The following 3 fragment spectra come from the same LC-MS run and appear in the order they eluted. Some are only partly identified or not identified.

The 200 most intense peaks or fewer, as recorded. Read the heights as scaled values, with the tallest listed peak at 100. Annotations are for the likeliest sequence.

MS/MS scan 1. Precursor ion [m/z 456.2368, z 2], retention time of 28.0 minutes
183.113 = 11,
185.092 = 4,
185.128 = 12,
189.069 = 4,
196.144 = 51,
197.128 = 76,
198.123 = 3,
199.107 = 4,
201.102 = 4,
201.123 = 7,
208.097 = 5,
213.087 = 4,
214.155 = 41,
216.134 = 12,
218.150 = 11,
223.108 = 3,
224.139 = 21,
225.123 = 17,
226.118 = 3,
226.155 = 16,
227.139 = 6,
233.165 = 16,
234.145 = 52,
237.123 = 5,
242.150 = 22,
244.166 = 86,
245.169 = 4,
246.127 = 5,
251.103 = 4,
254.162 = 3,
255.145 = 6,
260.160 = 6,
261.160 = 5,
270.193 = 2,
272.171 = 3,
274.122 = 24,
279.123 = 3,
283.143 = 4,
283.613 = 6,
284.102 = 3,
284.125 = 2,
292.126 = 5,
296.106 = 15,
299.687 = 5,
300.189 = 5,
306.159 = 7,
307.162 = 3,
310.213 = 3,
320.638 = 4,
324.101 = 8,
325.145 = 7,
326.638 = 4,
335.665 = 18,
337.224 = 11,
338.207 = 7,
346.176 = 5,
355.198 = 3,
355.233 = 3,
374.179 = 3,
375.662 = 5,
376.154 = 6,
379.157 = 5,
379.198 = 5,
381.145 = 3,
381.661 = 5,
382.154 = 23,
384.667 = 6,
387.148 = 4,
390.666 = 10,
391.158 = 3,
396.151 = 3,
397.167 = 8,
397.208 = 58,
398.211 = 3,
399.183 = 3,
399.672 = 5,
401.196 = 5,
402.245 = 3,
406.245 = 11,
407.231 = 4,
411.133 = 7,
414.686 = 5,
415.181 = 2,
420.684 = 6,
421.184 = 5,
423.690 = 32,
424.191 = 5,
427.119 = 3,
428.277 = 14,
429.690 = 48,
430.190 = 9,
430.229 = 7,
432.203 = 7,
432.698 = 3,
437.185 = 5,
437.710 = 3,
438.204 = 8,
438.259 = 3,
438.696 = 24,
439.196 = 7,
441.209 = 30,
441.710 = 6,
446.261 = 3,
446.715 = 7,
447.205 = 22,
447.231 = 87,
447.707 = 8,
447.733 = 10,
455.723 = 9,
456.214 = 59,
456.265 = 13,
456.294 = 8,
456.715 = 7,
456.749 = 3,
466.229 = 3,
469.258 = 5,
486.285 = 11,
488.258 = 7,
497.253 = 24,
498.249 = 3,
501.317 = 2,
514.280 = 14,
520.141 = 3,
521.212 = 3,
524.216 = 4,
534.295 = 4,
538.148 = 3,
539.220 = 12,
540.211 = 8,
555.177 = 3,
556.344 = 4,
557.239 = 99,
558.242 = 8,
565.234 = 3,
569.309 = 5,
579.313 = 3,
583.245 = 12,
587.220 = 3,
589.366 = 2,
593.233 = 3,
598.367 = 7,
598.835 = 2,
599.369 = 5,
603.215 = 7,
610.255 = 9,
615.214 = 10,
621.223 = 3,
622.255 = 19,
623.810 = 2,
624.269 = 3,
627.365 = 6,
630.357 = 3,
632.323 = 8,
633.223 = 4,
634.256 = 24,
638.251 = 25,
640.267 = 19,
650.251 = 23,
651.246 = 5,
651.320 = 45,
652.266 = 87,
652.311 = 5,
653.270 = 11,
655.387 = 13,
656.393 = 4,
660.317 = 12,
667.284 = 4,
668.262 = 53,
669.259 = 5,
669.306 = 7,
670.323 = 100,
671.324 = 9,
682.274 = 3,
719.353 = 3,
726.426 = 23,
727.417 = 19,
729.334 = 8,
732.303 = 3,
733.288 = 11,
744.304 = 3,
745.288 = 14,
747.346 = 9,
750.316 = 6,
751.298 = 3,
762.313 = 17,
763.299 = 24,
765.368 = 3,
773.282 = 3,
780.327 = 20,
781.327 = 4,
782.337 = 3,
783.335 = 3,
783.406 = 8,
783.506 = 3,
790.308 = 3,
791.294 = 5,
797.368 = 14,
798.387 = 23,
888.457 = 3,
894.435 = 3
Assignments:
y2 +SK: 234.145
y3 +Y: 397.208
y4 +C(cam): 557.239
y4²⁺: 279.123
y5 +L: 670.323
y5²⁺: 335.665
y6 +I: 783.406
b2 +QI: 242.150
b3 +L: 355.233
y2-H2O: 216.134
y3-H2O: 379.198
y4-NH3: 540.211
y5-H2O: 652.311
b2-H2O: 224.139
b2-NH3: 225.123
b3-H2O: 337.224
b3-NH3: 338.207
b4-H2O: 497.253
b5-H2O: 660.317
b6-H2O: 747.346
a2: 214.155
precursor-H2O²⁺: 447.231
internal C(cam)YS: 411.133
internal LC(cam)Y: 437.185
internal LC(cam)YS: 524.216
y3+i: 398.211
precursor-H2O²⁺+i: 447.733
y4+i: 558.242
y5+i: 671.324
Possible identities:
1. QILC(cam)YSK, probability 90%
Mods: carbamidomethylation on C4 | Cleavages seen: 5 of 6
Apparently also in the isolation window: ALAGPVVQR (2+, m/z 455.78): b2 185.128, y3 402.245, y4 501.317, y5 598.367, y6 655.387, y7 726.426

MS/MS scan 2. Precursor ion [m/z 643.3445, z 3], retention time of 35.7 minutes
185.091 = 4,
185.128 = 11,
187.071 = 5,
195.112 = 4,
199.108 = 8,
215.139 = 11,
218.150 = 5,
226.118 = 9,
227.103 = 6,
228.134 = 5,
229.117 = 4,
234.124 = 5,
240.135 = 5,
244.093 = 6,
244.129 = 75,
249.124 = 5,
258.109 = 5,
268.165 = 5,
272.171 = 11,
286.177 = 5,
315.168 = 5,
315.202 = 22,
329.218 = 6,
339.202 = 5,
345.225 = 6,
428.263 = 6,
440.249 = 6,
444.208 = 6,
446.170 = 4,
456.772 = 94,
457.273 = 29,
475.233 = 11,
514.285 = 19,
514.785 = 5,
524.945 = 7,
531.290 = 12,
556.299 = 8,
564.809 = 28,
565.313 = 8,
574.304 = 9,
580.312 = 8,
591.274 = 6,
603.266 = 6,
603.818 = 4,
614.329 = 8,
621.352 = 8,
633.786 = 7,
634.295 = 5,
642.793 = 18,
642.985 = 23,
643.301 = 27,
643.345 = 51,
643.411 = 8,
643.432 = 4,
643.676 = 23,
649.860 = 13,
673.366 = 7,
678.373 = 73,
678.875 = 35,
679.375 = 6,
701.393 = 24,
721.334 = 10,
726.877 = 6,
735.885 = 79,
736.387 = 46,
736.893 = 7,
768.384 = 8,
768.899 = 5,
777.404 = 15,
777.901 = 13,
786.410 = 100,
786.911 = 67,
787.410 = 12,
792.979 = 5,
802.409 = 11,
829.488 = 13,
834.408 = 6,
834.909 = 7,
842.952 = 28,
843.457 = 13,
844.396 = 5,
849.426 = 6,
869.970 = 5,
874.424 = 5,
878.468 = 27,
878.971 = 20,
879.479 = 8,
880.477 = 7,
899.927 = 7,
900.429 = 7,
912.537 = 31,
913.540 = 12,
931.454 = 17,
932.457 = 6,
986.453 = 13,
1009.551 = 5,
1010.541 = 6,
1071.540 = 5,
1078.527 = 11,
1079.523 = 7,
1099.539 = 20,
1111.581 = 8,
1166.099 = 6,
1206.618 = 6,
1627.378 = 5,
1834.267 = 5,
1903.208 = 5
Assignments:
y3 +AVR: 345.225
y5 +AD: 531.290
y7 +AV: 701.393
y8 +K: 829.488
b9: 986.453
b10 +L: 1099.539
a10: 1071.540
precursor³⁺: 643.345
precursor³⁺+i: 643.676
Possible identities:
1. ESIRGQDEALKAVADAVR, probability 90%
Mods: none | Cleavages seen: 5 of 17

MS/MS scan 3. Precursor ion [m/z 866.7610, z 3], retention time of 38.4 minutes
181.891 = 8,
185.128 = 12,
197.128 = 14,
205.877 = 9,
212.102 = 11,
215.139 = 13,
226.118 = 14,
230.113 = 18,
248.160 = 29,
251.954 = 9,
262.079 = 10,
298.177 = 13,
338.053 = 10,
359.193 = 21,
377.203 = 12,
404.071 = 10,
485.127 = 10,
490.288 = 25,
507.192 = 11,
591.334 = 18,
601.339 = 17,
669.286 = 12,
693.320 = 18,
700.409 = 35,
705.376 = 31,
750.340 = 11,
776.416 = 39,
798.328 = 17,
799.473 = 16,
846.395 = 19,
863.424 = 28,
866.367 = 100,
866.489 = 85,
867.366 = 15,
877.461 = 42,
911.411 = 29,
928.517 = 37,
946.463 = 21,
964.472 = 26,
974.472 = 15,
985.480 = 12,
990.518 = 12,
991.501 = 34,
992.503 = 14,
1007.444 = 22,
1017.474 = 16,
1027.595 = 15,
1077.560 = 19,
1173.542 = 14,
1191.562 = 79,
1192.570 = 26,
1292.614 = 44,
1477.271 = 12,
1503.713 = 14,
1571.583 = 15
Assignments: none made
Possible identities: unknown

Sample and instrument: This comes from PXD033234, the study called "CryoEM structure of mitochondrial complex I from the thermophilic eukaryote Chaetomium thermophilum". This one is from Thermochaetoides thermophila. The sample: material: purified mitochondrial complex I. Digestion of the proteins employed trypsin. Data were collected with HCD fragmentation on Orbitrap Fusion Lumos.